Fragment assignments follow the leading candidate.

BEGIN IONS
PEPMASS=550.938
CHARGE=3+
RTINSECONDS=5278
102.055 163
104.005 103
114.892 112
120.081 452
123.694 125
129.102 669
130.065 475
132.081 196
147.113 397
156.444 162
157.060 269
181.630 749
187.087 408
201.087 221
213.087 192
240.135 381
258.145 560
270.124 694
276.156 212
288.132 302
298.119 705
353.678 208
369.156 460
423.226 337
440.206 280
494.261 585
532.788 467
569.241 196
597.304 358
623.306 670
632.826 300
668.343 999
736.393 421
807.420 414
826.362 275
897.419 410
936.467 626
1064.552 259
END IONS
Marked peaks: y(1) +K (147.113), y(2) +E (276.156), y(3) +F (423.226), y(4) +A (494.261), y(5) +E (623.306), y(6) +L (736.393), y(7) +A (807.420), y(8) +E (936.467), y(9) +K (1064.552), y(9)++ (532.788), y(10)++ +E (597.304), y(11)++ +A (632.826), y(12)++ +A (668.343), y(1)-H2O (129.102), y(2)-H2O (258.145), b(2)-H2O (298.119), b(3)-H2O (369.156), b(5)-H2O (569.241), b(7)-H2O (826.362), b(8)-H2O (897.419), a(1) (102.055), a(2) (288.132), int. AE (201.087), Imm-F (120.081)
Rank 1: EWAAEKEALEAFEK
Probability correct: 99%
Alternative assignments: n/a
Theoretical neutral mass: 1649.7937 Da
Explained intensity: 71%
Stretches of unproven order: E1-W2

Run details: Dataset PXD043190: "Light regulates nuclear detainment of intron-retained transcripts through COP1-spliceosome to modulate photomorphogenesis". Taxonomy: Arabidopsis thaliana. Experimental condition: genotype: DCS3 overexpression (HA tag); treatment: immunoprecipitation bait DCS3 (HA tag). The sample was digested using trypsin. Instrument: Orbitrap Fusion (fragmentation by HCD).